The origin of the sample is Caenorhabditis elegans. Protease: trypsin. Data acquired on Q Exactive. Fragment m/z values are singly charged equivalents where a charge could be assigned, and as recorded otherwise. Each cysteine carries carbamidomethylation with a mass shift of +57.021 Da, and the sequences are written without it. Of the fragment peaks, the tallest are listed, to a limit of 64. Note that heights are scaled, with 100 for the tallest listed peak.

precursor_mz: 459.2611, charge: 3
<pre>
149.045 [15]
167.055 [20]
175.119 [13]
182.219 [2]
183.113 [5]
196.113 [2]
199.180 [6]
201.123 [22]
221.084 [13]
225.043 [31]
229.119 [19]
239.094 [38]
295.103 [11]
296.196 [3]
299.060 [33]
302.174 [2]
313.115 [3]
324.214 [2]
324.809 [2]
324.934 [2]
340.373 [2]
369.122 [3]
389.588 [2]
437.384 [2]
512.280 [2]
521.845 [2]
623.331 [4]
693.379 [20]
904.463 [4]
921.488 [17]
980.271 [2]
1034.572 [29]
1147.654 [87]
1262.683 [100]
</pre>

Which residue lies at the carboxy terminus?
R = arginine.

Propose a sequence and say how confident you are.
  IDLLLDRNTFR [0.99]

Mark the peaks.
175.119 is y1; 201.123 is a2; 229.119 is b2; 623.331 is y10-NH3++; 693.379 is y5; 904.463 is y7-NH3; 921.488 is y7; 1034.572 is y8; 1147.654 is y9; 1262.683 is y10